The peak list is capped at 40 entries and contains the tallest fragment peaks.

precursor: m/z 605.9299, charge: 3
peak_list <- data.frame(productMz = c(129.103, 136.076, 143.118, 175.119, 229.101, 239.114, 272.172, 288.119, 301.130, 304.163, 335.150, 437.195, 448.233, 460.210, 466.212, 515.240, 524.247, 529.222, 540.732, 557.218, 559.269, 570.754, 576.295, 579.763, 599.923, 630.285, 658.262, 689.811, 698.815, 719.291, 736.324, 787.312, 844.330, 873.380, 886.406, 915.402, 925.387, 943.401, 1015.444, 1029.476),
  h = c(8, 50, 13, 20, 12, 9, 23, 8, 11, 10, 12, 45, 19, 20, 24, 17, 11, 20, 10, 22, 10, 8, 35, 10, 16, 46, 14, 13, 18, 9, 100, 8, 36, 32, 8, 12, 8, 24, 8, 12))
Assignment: C[Pyro-carbamidomethyl]LYHTEGVHC[Carbamidomethyl]QLC[Carbamidomethyl]R
Certainty: 70%
Labelled peaks:
* 136.08 = Y immonium
* 175.12 = y1+
* 229.10 = a2+
* 239.11 = int. HT
* 288.12 = int. TEG
* 301.13 = int. YH
* 335.15 = y2+
* 437.20 = y6++
* 448.23 = y3+
* 466.21 = y11+++
* 515.24 = y8++
* 529.22 = a4+
* 540.73 = b9++
* 557.22 = b4+
* 559.27 = y4-NH3+
* 570.75 = y9-H2O++
* 576.30 = y4+
* 579.76 = y9++
* 599.92 = precursor-H2O+++
* 630.29 = y10++
* 658.26 = b5+
* 689.81 = y11-H2O++
* 698.82 = y11++
* 719.29 = y5-NH3+
* 736.32 = y5+
* 787.31 = b6+
* 844.33 = b7+
* 873.38 = y6+
* 915.40 = a8+
* 925.39 = b8-H2O+
* 943.40 = b8+
* 1029.48 = y8+

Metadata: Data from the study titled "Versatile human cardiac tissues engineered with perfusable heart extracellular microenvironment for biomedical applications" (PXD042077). In terms of species, the sample is from Sus scrofa domesticus. Sample details: material: decellularized heart extracellular matrix hydrogel. Enzyme used for proteolysis: trypsin. Fragmentation was carried out by HCD, with Q Exactive HF as the instrument.